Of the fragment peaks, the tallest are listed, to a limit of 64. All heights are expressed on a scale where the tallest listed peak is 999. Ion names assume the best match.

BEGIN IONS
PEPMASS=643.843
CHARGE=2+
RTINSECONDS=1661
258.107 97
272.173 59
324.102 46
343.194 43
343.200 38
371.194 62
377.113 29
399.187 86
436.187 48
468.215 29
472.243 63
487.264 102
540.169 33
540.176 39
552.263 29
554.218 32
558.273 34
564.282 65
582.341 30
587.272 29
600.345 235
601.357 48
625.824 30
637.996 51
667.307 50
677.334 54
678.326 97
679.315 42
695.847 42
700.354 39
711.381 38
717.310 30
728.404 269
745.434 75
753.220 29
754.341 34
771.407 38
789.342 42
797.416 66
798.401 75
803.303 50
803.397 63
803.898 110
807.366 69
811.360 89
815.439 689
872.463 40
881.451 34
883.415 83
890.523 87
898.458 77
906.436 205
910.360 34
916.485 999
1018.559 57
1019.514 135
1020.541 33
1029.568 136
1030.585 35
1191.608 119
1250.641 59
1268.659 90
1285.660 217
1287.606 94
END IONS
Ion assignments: 916.49 y8; 815.44 y7; 728.40 y6; 600.35 y5; 1029.57 y9; 487.26 y4; 258.11 b3; 898.46 y8-H2O; 798.40 y7-NH3; 797.42 y7-H2O; 472.24 b5; 371.19 b4; 272.17 y2; 343.20 a4; 711.38 y6-NH3; 582.34 y5-H2O
Potential peptides:
- AGEITSQINTPR	0.50
- AGEITSQLNTPR	0.50
Mass alone cannot separate the I and L versions.

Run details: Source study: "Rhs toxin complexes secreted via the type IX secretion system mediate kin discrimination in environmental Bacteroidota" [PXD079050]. Species sampled: Chryseobacterium nematophagum. Recorded for this sample: material: culture supernatant (secreted proteins); genotype: wild type; time: overnight culture; extract: TCA precipitation. Peptides were generated by digestion with trypsin. The mass spectrometer was timsTOF HT.